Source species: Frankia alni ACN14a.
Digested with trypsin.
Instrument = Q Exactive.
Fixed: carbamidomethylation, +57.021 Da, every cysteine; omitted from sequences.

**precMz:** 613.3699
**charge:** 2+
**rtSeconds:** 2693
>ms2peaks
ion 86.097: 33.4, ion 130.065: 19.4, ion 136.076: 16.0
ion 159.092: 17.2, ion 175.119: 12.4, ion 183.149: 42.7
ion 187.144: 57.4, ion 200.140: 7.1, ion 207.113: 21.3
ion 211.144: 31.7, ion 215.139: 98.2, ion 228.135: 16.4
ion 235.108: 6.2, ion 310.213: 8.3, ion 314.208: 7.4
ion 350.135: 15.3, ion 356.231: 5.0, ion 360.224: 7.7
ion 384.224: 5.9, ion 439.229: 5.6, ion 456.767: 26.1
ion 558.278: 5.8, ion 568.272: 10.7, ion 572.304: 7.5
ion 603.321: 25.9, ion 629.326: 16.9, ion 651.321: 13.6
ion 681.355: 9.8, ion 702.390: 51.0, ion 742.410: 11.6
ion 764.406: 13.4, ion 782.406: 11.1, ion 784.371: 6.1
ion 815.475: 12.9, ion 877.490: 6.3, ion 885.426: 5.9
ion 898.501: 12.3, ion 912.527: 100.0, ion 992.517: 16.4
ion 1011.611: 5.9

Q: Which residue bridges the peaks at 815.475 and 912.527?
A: They sit 97.052 apart, and that matches proline (P) (residue mass 97.053).

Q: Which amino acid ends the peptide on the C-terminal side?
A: The residue is arginine (R).

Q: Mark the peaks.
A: 175.119 is y1, 603.321 is y5, 702.390 is y6, 815.475 is y7, 912.527 is y8, 456.767 is y8 2+, 215.139 is b2, 314.208 is b3, 187.144 is a2, 183.149 is PI-CO internal, 200.140 is VQ-CO internal, 211.144 is PI internal, 228.135 is VQ internal, 310.213 is LVP internal, 86.097 is L/I immonium

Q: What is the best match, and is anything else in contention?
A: TLVPIVSVQNR (99%)

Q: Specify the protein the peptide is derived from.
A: Oxidoreductase, NAD(P)-binding domain (FRAAL1839, Q0RPP1), residues 187 to 197.